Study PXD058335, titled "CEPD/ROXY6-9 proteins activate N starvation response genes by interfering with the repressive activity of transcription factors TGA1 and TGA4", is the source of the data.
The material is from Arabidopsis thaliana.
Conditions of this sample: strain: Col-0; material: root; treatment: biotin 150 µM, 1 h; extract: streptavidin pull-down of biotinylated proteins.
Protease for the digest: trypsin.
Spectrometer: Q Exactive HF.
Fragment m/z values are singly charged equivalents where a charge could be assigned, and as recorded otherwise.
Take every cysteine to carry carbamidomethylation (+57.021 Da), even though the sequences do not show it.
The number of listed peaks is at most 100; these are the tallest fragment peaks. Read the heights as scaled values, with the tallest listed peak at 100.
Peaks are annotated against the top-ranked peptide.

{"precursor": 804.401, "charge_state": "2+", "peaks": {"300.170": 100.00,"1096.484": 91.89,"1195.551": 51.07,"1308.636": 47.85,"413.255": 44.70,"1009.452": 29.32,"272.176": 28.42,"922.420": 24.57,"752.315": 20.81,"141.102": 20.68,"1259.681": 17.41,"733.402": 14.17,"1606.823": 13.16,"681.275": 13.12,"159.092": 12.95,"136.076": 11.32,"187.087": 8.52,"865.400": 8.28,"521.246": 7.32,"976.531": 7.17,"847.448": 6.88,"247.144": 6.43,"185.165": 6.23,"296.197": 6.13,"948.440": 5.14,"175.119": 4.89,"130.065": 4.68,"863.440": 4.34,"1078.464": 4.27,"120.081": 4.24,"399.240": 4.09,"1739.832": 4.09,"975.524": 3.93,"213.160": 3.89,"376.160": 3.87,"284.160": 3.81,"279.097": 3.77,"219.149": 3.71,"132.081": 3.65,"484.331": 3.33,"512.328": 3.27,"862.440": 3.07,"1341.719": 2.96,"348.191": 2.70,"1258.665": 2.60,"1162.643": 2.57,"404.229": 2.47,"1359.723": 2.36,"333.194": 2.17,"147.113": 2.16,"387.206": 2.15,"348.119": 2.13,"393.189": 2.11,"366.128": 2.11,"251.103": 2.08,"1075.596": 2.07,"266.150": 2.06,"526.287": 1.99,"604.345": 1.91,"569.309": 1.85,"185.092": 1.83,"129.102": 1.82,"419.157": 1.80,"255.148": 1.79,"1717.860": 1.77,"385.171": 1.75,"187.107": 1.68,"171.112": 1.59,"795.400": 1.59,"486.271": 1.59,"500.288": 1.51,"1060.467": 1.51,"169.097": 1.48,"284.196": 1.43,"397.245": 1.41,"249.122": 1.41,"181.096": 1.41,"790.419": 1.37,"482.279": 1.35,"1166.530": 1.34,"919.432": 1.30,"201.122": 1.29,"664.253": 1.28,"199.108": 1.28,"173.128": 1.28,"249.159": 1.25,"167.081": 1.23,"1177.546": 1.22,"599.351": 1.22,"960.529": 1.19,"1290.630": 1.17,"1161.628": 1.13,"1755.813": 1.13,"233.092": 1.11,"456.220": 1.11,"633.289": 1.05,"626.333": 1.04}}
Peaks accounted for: 300.170: b2 | 1096.484: y10 | 1195.551: y11 | 1308.636: y12 | 413.255: b3 | 1009.452: y9 | 272.176: a2 | 922.420: y8 | 752.315: y6 | 681.275: y5 | 159.092: W immonium | 865.400: y7 | 521.246: y4 | 185.165: LV-CO internal | 175.119: y1 | 1078.464: y10-H2O | 399.240: WLV internal | 213.160: LV internal | 376.160: y2-NH3 | 484.331: a4 | 512.328: b4 | 393.189: y2 | 187.107: VS internal | 171.112: GL internal | 795.400: prec-H2O++ | 486.271: WLVS internal | 169.097: VS-H2O internal | 664.253: y5-NH3 | 1177.546: y11-H2O | 599.351: b5 | 1290.630: y12-H2O
Interpretation: LWLVSSGLACGAW[Dioxidation]R [0.90]
Molecular formula: C72H110N20O20S
Monoisotopic mass: 1606.7926 Da
Matched intensity: 69%
Backbone bonds with an ion: 11 of 13